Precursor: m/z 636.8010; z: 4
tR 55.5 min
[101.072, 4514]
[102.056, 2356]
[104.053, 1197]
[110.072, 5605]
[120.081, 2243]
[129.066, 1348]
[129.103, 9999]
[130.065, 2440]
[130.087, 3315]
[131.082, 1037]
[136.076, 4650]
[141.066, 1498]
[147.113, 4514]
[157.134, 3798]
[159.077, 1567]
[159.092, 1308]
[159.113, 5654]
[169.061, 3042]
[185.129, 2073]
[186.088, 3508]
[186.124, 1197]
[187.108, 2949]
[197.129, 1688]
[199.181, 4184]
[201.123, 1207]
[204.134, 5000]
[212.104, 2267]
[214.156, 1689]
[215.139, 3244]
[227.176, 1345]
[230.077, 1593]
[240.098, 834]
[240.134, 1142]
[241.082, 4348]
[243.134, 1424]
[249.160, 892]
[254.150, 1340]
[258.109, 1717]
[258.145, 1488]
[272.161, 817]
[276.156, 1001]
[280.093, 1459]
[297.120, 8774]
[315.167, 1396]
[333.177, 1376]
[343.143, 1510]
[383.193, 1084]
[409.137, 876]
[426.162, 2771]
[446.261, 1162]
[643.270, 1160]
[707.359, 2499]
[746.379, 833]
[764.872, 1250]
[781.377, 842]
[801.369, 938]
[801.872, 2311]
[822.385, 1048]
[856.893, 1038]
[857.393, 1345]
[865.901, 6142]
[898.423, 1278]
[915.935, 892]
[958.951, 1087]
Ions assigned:
129.103	y1-18
297.120	b3-18
865.901	y14(2+)
110.072	imm H
204.134	y2
101.072	imm Q
147.113	y1
157.134	internal LA-28
186.088	internal GQ
130.087	y1-17
215.139	internal EL-28
169.061	b2-18
187.108	y2-17
426.162	b4-18
707.359	y11(2+)
102.056	a1
185.129	internal LA
258.109	internal QE
159.077	a2
258.145	internal ASV
243.134	internal EL
315.167	y3-18
333.177	y3
857.393	y14-17(2+)
254.150	internal LAS-18
159.092	imm W
764.872	y12(2+)
186.124	y2-18
446.261	y4
240.134	internal ASV-18
958.951	y16(2+)
822.385	y13(2+)
856.893	y14-18(2+)
240.098	internal QE-18
746.379	y6
272.161	internal LAS
Proposed peptide: EGQELASVSDDHTC[+57.0215]RIWNLEGK (confidence 0.90)
Mods: carbamidomethylation on C14
Elemental formula: C106H166N32O39S
Backbone bonds with an ion: 10 of 21
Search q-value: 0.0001
Protein match: Nucleoporin Nup37 (Nup37, Q9CWU9)
Location: 136-157
Species: Mus musculus
Stretches of unproven order: E1-A6, S7-V8, H12-I16, W17-N18

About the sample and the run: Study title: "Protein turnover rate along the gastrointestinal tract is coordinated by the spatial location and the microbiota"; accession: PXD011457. Source species: Mus musculus. Sample details: fraction: SAX fraction pH 3. Digestion of the proteins employed trypsin. MS2 fragmentation method: HCD.